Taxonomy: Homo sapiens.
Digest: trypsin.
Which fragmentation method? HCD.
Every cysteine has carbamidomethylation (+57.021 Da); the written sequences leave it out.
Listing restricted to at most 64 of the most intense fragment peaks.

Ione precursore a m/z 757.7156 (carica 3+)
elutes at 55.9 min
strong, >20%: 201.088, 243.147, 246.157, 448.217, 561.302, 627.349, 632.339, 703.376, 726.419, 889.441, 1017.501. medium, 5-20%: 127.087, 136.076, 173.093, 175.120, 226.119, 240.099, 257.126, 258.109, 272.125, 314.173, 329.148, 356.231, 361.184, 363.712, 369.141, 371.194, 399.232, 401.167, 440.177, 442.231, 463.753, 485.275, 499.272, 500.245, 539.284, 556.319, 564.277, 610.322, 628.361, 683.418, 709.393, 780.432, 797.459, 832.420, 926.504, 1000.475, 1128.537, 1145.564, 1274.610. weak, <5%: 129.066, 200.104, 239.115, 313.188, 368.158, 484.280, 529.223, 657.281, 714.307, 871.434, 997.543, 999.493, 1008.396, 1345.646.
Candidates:
1. (+43.01)-AKLEAAVAEAEQQGEAALSDAR (secure, 99%)
Molecular formula: C93H155N29O37
Calculated monoisotopic mass: 2270.1139 Da
Precursor mass error: +4.9 ppm
Explained intensity: 90%
Backbone bonds with an ion: 19 of 21
Protein: Keratin, type II cuticular Hb5 (KRT85, P78386)
Residues: 361-382
Protein's organism: Homo sapiens
Measured neutral mass: 2270.125 Da
Peak annotations:
- int(EA-28), 173.093
- y1, 175.120
- int(EA), 201.088
- b2-17, 226.119
- int(EQ-18), 240.099
- b2, 243.147
- y2, 246.157
- int(QQ), 257.126
- int(EQ), 258.109
- int(EAA), 272.125
- int(AAVA), 313.188
- int(LEA), 314.173
- int(AEQ), 329.148
- b3, 356.231
- y3, 361.184
- b7^2, 363.712
- int(EAAV), 371.194
- b8^2, 399.232
- int(AEAE), 401.167
- y4, 448.217
- b9^2, 463.753
- b4, 485.275
- b10^2, 499.272
- y10-18^2, 500.245
- b5-17, 539.284
- y5, 561.302
- y11-18^2, 564.277
- b6-17, 610.322
- b6, 627.349
- y6, 632.339
- y7, 703.376
- b7-17, 709.393
- b7, 726.419
- b8-17, 780.432
- b8, 797.459
- y8, 832.420
- y9-18, 871.434
- y9, 889.441
- b9, 926.504
- b10, 997.543
- y10-18, 999.493
- y10-17, 1000.475
- y10, 1017.501
- y11-17, 1128.537
- y11, 1145.564
- y12, 1274.610
- y13, 1345.646